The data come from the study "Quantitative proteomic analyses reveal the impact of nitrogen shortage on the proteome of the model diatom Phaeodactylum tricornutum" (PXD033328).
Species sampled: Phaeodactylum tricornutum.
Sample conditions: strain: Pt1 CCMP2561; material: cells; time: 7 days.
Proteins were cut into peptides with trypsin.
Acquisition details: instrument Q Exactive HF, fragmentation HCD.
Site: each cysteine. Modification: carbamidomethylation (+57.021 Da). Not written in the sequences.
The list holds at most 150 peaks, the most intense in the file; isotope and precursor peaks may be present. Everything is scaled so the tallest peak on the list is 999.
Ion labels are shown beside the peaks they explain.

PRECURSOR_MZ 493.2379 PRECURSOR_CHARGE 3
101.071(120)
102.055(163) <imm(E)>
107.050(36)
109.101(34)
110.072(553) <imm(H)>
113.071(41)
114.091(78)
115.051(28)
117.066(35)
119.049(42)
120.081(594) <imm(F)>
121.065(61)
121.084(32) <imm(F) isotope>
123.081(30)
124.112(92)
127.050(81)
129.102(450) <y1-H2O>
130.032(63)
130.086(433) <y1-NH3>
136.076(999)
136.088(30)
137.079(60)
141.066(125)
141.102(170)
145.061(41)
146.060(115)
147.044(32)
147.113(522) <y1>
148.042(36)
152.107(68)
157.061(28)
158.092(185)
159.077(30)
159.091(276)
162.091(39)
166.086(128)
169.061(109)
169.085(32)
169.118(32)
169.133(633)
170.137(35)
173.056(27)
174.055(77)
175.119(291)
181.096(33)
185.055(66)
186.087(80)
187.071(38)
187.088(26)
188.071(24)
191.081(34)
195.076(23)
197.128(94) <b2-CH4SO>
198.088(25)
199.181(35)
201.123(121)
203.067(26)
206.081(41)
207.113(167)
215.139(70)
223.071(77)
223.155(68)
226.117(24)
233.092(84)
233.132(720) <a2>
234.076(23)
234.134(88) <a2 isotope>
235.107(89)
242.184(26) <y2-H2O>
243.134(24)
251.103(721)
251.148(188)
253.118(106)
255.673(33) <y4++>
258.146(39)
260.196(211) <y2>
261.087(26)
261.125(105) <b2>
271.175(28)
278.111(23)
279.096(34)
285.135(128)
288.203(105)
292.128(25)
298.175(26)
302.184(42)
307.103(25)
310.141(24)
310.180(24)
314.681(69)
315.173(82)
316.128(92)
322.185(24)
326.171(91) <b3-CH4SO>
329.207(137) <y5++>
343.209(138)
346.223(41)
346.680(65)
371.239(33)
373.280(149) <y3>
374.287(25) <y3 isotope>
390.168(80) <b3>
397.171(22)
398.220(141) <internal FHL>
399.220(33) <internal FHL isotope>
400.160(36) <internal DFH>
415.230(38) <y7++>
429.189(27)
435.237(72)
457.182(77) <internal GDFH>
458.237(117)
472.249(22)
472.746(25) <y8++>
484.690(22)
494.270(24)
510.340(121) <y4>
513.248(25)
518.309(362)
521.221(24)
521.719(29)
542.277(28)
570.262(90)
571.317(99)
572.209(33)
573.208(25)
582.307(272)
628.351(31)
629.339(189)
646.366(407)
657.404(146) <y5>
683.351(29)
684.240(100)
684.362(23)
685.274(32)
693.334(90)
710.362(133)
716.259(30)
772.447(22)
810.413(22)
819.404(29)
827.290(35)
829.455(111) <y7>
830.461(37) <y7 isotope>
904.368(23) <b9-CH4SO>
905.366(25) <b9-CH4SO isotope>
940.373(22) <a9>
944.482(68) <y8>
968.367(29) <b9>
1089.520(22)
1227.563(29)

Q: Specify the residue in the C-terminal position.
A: Lysine, written K.

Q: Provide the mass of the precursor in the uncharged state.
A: Mass (neutral) 1476.692 Da, computed as (m/z − 1.00728) × 3.

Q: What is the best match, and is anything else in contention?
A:
#1 M(+15.99)IEGSDGDFHLLK (99%)

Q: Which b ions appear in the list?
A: b2, b3 and b9.

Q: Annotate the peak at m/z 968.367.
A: Ion b9 is the peak at m/z 968.367: the first 9 residues (MIEGSDGDF), charge 1+.

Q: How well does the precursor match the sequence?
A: Calculated m/z: 493.2379; error: 0.0 ppm.